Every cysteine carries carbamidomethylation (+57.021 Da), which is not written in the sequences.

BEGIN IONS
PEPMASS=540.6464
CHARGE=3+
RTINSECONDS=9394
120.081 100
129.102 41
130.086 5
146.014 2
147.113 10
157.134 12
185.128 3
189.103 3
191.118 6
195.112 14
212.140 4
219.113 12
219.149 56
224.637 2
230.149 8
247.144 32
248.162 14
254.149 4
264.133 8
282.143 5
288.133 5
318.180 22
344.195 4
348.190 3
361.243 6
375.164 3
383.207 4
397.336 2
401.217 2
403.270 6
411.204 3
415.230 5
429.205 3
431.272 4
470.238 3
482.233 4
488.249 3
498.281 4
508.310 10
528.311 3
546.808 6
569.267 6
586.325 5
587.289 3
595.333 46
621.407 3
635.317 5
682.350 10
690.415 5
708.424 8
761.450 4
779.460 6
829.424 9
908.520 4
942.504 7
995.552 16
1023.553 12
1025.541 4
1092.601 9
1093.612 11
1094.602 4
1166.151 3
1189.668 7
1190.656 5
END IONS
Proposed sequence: unknown
Neutral mass: 1618.917 Da

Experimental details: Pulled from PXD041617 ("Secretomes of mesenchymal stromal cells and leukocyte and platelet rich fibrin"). Species: Homo sapiens. The sample: material: L-PRF conditioned medium; extract: conditioned medium, 3 kDa ultrafiltration. Proteins were proteolysed with trypsin. Note that the data were acquired on LTQ Orbitrap Elite with HCD fragmentation.